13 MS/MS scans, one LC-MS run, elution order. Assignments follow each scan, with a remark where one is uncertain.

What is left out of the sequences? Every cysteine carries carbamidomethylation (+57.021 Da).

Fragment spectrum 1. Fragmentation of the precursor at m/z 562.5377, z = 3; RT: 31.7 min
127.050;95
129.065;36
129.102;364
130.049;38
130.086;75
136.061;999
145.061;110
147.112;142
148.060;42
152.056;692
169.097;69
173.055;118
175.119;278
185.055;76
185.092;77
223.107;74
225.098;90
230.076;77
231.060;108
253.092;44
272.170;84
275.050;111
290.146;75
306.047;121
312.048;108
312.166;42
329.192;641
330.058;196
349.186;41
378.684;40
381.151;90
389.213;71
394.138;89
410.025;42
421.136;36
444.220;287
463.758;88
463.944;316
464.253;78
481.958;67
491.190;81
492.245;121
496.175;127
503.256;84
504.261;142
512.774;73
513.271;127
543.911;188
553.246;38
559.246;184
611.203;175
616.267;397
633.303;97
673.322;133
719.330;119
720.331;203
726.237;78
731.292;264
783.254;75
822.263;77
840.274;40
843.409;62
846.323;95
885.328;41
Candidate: N(deam)HGADDDGGDDGDDGPR (prob. 98%)
Monoisotopic mass: 1684.5833 Da; Measured neutral mass: 1684.591 Da
Ion assignments: 127.050: b2++; 175.119: y1; 225.098: a2; 230.076: int. DGG; 253.092: b2; 272.170: y2; 312.166: y3-NH3; 329.192: y3; 381.151: b4; 444.220: y4; 496.175: b5; 559.246: y5; 611.203: b6; 616.267: y6; 726.237: b7; 731.292: y7; 783.254: b8; 822.263: b9-H2O; 840.274: b9; 846.323: y8; 885.328: y9-H2O

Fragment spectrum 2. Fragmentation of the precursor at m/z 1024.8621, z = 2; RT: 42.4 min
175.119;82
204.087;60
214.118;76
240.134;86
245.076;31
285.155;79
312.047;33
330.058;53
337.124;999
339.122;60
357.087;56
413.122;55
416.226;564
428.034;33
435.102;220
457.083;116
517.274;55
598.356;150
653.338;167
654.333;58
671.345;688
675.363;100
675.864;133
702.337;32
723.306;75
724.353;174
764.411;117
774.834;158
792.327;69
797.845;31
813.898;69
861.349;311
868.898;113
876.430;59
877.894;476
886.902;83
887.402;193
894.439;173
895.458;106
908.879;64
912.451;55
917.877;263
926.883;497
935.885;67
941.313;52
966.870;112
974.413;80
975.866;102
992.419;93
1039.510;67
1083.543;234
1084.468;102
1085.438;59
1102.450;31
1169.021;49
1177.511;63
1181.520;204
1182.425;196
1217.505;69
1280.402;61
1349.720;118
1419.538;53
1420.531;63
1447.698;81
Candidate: SGDRSGYS(ph)S(ph)PGS(ph)PGTPGSR (prob. 80%); else S(ph)GDRSGYSS(ph)PGS(ph)PGTPGSR (prob. 10%)
Measured neutral mass: 2047.710 Da
Ion assignments for the leading candidate: 175.119: y1; 416.226: y4; 517.274: y5; 653.338: y7-H2O; 671.345: y7; 723.306: b7; 792.327: b8-H3PO4; 894.439: y10-H3PO4; 974.413: y10-H2O; 975.866: prec-H3PO4++; 992.419: y10; 1280.402: b12-H3PO4

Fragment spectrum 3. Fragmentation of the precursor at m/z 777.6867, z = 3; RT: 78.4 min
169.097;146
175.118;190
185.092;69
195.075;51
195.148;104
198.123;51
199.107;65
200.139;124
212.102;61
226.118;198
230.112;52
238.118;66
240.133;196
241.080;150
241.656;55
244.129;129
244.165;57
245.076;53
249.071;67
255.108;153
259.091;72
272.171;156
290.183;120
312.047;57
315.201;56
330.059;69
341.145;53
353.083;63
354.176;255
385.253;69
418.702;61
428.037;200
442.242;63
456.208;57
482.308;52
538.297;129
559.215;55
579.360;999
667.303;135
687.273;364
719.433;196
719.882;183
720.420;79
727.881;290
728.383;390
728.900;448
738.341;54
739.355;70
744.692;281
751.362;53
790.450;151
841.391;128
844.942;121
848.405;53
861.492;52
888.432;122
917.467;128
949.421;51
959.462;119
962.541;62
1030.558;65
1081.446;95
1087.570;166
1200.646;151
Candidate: MSDPQQPAASEGATAAAS(ph)PPPLR as its M+1 isotope (prob. 99%)
Monoisotopic mass: 2329.0410 Da; Measured neutral mass: 2330.038 Da (M+1 peak)
Ion assignments: 175.118: y1; 212.102: int. AAS-H2O; 226.118: int. ATA-H2O; 230.112: int. AAS; 240.133: int. PAA; 241.656: y4++; 244.129: int. ATA; 290.183: y5++; 341.145: int. DPQ; 354.176: int. PQQ; 385.253: y3; 456.208: int. PAASE; 482.308: y4; 559.215: b5; 579.360: y5; 687.273: b6; 738.341: y15++; 744.692: prec-H3PO4+++; 790.450: y8-H3PO4; 861.492: y9-H3PO4; 888.432: y8; 959.462: y9; 962.541: y10-H3PO4

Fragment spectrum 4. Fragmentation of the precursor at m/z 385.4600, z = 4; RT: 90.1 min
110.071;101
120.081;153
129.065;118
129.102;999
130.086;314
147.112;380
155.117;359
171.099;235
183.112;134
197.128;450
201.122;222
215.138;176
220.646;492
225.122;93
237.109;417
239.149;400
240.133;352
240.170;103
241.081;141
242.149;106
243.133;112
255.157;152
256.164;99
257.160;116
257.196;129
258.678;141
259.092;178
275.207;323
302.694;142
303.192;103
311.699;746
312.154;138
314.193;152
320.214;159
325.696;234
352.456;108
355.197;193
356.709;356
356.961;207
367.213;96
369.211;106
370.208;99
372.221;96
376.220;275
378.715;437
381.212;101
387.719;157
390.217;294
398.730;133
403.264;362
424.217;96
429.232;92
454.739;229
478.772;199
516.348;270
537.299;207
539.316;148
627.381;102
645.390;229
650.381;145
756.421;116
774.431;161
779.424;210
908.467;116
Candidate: ELKDLLT(ph)ELQKK as its M+1 isotope (prob. 98%)
Monoisotopic mass: 1536.8164 Da; Measured neutral mass: 1537.811 Da (M+1 peak)
Ion assignments: 129.102: y1-H2O; 130.086: y1-NH3; 147.112: y1; 215.138: a2; 225.122: b2-H2O; 243.133: b2; 257.196: y2-H2O; 258.678: y4++; 275.207: y2; 314.193: y5-H2O++; 403.264: y3; 516.348: y4; 627.381: y5-H2O; 645.390: y5

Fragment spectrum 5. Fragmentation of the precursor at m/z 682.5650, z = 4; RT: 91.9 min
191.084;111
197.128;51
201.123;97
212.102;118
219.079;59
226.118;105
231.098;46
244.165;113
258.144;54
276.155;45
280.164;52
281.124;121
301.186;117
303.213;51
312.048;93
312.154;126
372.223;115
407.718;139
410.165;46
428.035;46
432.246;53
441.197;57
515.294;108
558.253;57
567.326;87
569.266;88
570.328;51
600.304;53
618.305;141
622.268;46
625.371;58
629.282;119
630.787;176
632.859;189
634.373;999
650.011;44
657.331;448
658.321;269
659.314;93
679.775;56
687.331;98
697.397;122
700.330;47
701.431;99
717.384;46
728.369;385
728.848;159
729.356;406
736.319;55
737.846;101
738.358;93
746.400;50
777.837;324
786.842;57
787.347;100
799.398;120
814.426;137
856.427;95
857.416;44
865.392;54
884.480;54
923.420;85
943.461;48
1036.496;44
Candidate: S(ph)RSHTSEGAHLDITPNSGAAGNNAGPK as its M+1 isotope (prob. 40%); else SRS(ph)HTSEGAHLDITPNSGAAGNNAGPK as its M+1 isotope (prob. 30%); else SRSHTS(ph)EGAHLDITPNSGAAGNNAGPK as its M+1 isotope (prob. 15%); else SRSHT(ph)SEGAHLDITPNSGAAGNNAGPK as its M+1 isotope (prob. 10%)
Measured neutral mass: 2726.231 Da (M+1 peak)
Ion assignments for the leading candidate: 226.118: int. AGP; 244.165: y2; 301.186: y3; 372.223: y4; 569.266: y13-NH3++; 600.304: y6; 622.268: b11++; 630.787: b12-H3PO4++; 657.331: y7; 679.775: b12++; 687.331: b13-H3PO4++; 728.369: y8; 736.319: b13++; 737.846: b14-H3PO4++; 777.837: b14-H2O++; 786.842: b14++; 787.347: b14++ iso1; 799.398: y9; 856.427: y10; 943.461: y11

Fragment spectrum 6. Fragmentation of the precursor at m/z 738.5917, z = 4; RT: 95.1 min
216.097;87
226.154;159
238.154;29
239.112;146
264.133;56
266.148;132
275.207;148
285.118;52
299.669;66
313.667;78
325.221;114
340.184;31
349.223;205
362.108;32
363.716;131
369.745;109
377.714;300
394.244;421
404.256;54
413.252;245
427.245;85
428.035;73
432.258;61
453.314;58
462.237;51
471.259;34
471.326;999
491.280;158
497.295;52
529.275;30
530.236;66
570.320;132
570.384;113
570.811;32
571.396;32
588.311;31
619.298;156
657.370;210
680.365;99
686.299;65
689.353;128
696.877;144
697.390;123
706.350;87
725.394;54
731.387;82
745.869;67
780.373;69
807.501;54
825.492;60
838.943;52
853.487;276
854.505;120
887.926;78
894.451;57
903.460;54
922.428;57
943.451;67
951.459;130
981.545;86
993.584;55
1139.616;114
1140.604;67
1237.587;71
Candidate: KPPAPPS(ph)PVQSQS(ph)PSTNWS(ph)PAVPVKK (prob. 95%)
Monoisotopic mass: 2950.3432 Da; Measured neutral mass: 2950.338 Da
Ion assignments: 216.097: int. QS; 226.154: b2; 266.148: int. PPA; 275.207: y2; 325.221: int. PVK; 362.108: int. PPS(ph); 369.745: y7++; 377.714: b8-H3PO4++; 394.244: b4; 404.256: y8-H3PO4++; 427.245: b9-H3PO4++; 453.314: y4-H2O; 471.326: y4; 491.280: b10-H3PO4++; 497.295: y9-H3PO4++; 657.370: b7-H3PO4; 696.877: y13-H3PO4++; 745.869: y13++; 780.373: y14-H3PO4++; 807.501: y8-H3PO4; 853.487: b9-H3PO4; 887.926: y16-H3PO4++; 951.459: b9; 981.545: b10-H3PO4; 993.584: y9-H3PO4

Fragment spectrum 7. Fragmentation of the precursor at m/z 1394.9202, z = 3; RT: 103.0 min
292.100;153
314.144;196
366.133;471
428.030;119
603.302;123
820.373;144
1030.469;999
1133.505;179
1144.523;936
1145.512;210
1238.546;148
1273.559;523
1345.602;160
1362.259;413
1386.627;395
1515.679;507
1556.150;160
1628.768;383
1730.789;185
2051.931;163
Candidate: NQATSATSEKDNDDDQS(ph)DKGTYTIELENPNSEEVEAR as its M+2 isotope (prob. 30%); else NQATSATSEKDNDDDQSDKGT(ph)YTIELENPNSEEVEAR as its M+2 isotope (prob. 15%); else NQATSATSEKDN(deam)DDDQS(ph)DKGTYTIELENPNSEEVEAR as its M+1 isotope (prob. 10%); else NQATS(ph)ATSEKDNDDDQSDKGTYTIELENPNSEEVEAR as its M+2 isotope (prob. 10%)
Measured neutral mass: 4181.739 Da (M+2 peak)
Ion assignments for the leading candidate: 314.144: b3; 603.302: y5; 1030.469: y9; 1133.505: b11; 1144.523: y10; 1273.559: y11; 1386.627: y12; 1515.679: y13; 1628.768: y14

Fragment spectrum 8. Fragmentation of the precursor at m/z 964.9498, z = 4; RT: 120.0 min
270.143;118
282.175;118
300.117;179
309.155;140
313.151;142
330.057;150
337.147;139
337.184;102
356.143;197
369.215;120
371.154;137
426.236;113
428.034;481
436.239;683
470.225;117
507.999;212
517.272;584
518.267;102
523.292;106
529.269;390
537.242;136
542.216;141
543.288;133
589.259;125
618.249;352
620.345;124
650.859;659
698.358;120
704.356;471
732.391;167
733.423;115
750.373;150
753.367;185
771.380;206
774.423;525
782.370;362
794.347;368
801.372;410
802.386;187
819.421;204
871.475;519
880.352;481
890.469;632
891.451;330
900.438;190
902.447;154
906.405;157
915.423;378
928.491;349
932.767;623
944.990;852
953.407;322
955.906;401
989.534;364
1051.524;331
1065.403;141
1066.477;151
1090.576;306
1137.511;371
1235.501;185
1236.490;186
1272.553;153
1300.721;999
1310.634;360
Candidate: TAES(ph)VTSLPSQNNGTTSPDPFESQPLTVASSKPSSAR as its M+1 isotope (prob. 25%); else TAESVTSLPSQNNGTTS(ph)PDPFESQPLTVASSKPSSAR as its M+1 isotope (prob. 25%); else TAESVTS(ph)LPSQNNGTTSPDPFESQPLTVASSKPSSAR as its M+1 isotope (prob. 15%); else T(ph)AESVTSLPSQNNGTTSPDPFESQPLTVASSKPSSAR as its M+1 isotope (prob. 5%)
Measured neutral mass: 3855.770 Da (M+1 peak)
Ion assignments for the leading candidate: 300.117: int. SPD; 313.151: int. PSQ; 371.154: b4-H3PO4; 426.236: int. LPSQ; 470.225: b5-H3PO4; 517.272: y5; 589.259: int. PFESQ; 650.859: y13++; 732.391: y7; 771.380: b8-H3PO4; 819.421: y8; 890.469: y9; 944.990: y18++; 989.534: y10; 1090.576: y11; 1300.721: y13

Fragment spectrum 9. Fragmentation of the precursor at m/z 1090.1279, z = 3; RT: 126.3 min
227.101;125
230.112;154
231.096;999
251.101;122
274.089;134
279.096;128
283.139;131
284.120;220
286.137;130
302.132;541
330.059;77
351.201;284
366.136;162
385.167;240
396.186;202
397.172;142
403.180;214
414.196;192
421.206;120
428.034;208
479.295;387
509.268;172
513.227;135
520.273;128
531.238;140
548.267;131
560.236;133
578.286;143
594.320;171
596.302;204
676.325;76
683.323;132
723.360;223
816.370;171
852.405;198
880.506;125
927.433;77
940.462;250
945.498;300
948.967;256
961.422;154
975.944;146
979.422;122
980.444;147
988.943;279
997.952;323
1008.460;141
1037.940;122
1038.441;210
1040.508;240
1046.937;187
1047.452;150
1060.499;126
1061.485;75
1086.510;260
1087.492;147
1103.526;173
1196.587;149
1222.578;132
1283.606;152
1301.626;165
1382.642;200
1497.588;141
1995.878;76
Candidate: TEATQGLDYVPSAGTIS(ph)PTS(ph)S(ph)LEEDKGFK (prob. 35%); else TEATQGLDYVPSAGTIS(ph)PT(ph)S(ph)SLEEDKGFK (prob. 10%); else TEATQGLDYVPSAGTIS(ph)PT(ph)SS(ph)LEEDKGFK (prob. 10%); else TEATQGLDYVPS(ph)AGTIS(ph)PTS(ph)SLEEDKGFK (prob. 5%)
Measured neutral mass: 3267.362 Da
Ion assignments for the leading candidate: 230.112: int. TQ; 231.096: b2; 251.101: int. DY-CO; 279.096: int. DY; 284.120: b3-H2O; 286.137: int. GLD; 302.132: b3; 351.201: y3; 385.167: b4-H2O; 403.180: b4; 414.196: int. QGLD; 479.295: y4; 513.227: b5-H2O; 531.238: b5; 594.320: y5; 723.360: y6; 816.370: b8; 852.405: y7; 961.422: b9-H2O; 979.422: b9; 1046.937: y19-H3PO4++; 1497.588: y12

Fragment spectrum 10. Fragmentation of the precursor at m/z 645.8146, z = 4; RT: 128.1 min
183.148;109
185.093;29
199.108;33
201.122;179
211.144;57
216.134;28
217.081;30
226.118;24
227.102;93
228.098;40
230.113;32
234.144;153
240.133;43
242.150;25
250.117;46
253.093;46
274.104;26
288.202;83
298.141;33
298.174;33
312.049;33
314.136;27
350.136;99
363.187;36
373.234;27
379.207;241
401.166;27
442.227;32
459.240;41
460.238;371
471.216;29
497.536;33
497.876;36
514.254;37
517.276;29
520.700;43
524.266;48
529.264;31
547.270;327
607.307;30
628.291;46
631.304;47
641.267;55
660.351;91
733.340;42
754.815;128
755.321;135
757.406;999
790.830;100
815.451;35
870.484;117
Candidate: HN(deam)DGKEENDIQTGSALLPLSPESK (prob. 80%); else HNDGKEEN(deam)DIQTGSALLPLSPESK (prob. 5%)
Measured neutral mass: 2579.229 Da
Ion assignments for the leading candidate: 183.148: int. LP-CO; 185.093: int. SP; 199.108: int. PE-CO; 201.122: int. LS; 211.144: int. LP; 216.134: y2-H2O; 217.081: int. ES; 227.102: int. PE; 228.098: b6+++; 230.113: int. QT; 234.144: y2; 242.150: int. IQ; 253.093: b2; 298.174: int. PLS; 314.136: int. SPE; 363.187: y3; 379.207: y7++; 401.166: int. SPES; 442.227: y4-H2O; 460.238: y4; 471.216: int. NDIQ; 520.700: b9++; 524.266: int. PLSPE; 529.264: y5-H2O; 547.270: y5; 641.267: b11++; 660.351: y6; 754.815: b14-H2O++; 755.321: b14-H2O++ iso1; 757.406: y7; 790.830: b15-NH3++; 870.484: y8

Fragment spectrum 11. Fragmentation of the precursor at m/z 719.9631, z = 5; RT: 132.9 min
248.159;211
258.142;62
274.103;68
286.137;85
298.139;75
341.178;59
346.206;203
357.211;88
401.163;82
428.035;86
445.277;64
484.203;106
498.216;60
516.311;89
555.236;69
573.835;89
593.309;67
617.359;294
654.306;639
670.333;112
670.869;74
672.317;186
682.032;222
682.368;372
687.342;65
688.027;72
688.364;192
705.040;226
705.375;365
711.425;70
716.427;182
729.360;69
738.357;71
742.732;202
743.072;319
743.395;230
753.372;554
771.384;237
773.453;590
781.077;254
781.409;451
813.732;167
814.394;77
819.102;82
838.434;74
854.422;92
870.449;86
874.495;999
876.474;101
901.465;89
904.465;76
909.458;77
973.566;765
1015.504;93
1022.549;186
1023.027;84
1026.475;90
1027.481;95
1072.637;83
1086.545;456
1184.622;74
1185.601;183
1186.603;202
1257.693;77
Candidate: EGVVHGVAT(ph)VAEKTKEQVT(ph)NVGGAVVTGVTAVAQK as its M+2 isotope (prob. 35%); else EGVVHGVAT(ph)VAEKT(ph)KEQVTNVGGAVVTGVTAVAQK as its M+2 isotope (prob. 25%); else EGVVHGVAT(ph)VAEKT(ph)KEQVTN(deam)VGGAVVTGVTAVAQK as its M+1 isotope (prob. 20%)
Measured neutral mass: 3594.779 Da (M+2 peak)
Ion assignments for the leading candidate: 258.142: a3; 286.137: b3; 346.206: y3; 357.211: int. VVTG; 445.277: y4; 516.311: y5; 617.359: y6; 670.333: b13-H2O++; 716.427: y7; 773.453: y8; 874.495: y9; 973.566: y10; 1072.637: y11; 1257.693: y14

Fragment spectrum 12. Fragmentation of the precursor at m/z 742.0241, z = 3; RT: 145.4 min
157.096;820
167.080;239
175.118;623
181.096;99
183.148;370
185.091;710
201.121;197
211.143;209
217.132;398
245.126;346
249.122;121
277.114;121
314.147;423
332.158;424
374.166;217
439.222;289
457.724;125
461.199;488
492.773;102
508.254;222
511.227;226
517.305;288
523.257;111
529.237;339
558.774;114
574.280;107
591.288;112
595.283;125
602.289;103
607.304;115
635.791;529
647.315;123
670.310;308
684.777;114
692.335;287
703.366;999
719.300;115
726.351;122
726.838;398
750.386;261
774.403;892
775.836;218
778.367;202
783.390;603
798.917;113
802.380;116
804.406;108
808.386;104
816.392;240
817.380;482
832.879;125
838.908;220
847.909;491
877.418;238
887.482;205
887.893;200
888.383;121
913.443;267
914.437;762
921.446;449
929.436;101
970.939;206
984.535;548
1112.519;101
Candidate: AGS(ph)PFSPPPFSSPLAGEAAISR as its M+1 isotope (prob. 50%); else AGSPFS(ph)PPPFSSPLAGEAAISR as its M+1 isotope (prob. 35%)
Measured neutral mass: 2223.050 Da (M+1 peak)
Ion assignments for the leading candidate: 175.118: y1; 245.126: y2-NH3; 314.147: int. PFS-H2O; 332.158: int. PFS; 492.773: y10++; 517.305: y5; 529.237: b6-H3PO4; 703.366: y7; 750.386: y15++; 774.403: y8; 798.917: y16++; 887.482: y9; 984.535: y10

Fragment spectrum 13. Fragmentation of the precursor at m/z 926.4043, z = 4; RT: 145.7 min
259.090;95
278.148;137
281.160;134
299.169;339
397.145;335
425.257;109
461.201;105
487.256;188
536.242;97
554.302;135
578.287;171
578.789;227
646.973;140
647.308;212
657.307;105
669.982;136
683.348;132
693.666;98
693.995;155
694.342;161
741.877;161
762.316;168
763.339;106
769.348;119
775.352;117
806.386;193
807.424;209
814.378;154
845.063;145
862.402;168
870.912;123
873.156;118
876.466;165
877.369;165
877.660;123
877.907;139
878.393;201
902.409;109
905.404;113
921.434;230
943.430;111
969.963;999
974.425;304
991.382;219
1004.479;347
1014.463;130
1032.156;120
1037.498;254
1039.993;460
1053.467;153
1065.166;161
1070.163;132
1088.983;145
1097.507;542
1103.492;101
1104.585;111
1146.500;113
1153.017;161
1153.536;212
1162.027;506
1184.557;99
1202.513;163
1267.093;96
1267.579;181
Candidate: S(ph)KTPPSNLS(ph)PIEDAS(ph)PTEELRQAAEMEELHR (prob. 60%); else SKT(ph)PPSNLS(ph)PIEDAS(ph)PTEELRQAAEMEELHR (prob. 35%)
Measured neutral mass: 3701.588 Da
Ion assignments for the leading candidate: 259.090: int. EE; 299.169: b3-H3PO4; 397.145: b3; 425.257: y3; 536.242: b10-H3PO4++; 554.302: y4; 646.973: y16+++; 647.308: y16+++ iso1; 657.307: b12-H3PO4++; 683.348: y5; 694.342: b7-H3PO4; 741.877: y12++; 806.386: y13++; 807.424: b8-H3PO4; 814.378: y6; 862.402: y14-NH3++; 870.912: y14++; 905.404: b8; 921.434: y15++; 943.430: y7; 969.963: y16++; 974.425: b9-H3PO4; 1004.479: y17-H3PO4++; 1014.463: y8; 1039.993: y18-H3PO4++; 1053.467: y17++; 1088.983: y18++; 1097.507: y19-H3PO4++; 1146.500: y19++; 1162.027: y20-H3PO4++; 1184.557: b11-H3PO4; 1202.513: y20-NH3++; 1267.093: y22-H3PO4++; 1267.579: y21++

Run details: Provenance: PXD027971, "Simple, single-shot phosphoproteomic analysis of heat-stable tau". The study covers Macaca mulatta and Rattus norvegicus. Recorded for this sample: material: dorsolateral prefrontal cortex; time: 28.6 years of age; age group: aged; extract: heat-stable fraction, TiO2 phosphopeptide enrichment. The proteins underwent trypsin digestion. Acquisition was done on Q Exactive.